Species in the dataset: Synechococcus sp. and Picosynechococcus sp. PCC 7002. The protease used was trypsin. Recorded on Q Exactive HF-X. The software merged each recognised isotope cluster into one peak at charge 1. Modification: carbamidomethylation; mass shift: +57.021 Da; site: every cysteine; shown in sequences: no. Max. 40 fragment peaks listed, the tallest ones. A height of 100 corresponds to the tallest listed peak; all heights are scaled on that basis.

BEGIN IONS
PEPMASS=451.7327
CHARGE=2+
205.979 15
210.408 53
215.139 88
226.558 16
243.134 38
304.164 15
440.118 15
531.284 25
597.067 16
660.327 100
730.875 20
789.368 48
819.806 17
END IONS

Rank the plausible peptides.
LEENLER
Certainty: probable
Lower-ranked matches: none in contention

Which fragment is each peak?
| m/z | ion |
|---|---|
| 304.164 | y2 |
| 531.284 | y4 |
| 660.327 | y5 |
| 789.368 | y6 |
| 243.134 | b2 |
| 215.139 | a2 |